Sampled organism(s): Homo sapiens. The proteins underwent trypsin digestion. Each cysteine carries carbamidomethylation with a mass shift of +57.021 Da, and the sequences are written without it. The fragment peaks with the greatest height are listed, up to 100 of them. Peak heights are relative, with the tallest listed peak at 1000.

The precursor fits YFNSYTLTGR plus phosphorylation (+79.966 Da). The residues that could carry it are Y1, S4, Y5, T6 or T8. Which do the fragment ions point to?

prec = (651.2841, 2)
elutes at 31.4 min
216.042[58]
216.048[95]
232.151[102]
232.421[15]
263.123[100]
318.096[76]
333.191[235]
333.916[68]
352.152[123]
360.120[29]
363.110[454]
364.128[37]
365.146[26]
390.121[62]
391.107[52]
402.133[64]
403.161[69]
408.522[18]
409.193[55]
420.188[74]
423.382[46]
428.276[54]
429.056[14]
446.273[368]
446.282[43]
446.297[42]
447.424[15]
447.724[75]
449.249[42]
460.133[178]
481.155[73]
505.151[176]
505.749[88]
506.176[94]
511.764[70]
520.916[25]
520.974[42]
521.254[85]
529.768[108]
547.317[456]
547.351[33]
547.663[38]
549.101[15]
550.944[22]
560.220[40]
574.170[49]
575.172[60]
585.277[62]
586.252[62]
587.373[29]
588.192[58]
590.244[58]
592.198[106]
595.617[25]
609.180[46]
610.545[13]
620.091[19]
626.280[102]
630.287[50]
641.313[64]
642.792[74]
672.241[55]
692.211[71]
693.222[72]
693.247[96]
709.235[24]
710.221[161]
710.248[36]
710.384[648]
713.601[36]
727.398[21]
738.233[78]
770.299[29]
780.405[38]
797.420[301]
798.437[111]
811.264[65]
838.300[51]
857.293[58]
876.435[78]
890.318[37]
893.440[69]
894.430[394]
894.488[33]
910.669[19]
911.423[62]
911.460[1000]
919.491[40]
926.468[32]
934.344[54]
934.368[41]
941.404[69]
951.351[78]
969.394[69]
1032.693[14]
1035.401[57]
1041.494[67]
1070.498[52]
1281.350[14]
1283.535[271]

The peptide is Y[Phospho]FNSYTLTGR; the site is Y1. Take b3 at 505.151, y7 at 797.420 and y8 at 911.460: this evidence fits Y1 and not S4. Putting the modification on Y1 matches y6 at 710.384, y7 at 797.420 and y8 at 911.460; putting it on Y5 does not. Y1, not T6, is consistent with y5 at 547.317, y6 at 710.384 and y8 at 911.460.

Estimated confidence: 99%
Annotated peaks:
mz,ion
216.04,a1
333.19,y3
352.15,internal SYT
363.11,a2
365.15,internal NSY
391.11,b2
446.27,y4
447.72,y8-NH3 2+
505.15,b3
521.25,y9-NH3 2+
529.77,y9 2+
547.32,y5
574.17,b4-H2O
710.38,y6
797.42,y7
893.44,y8-H2O
894.43,y8-NH3
911.46,y8
1041.49,y9-NH3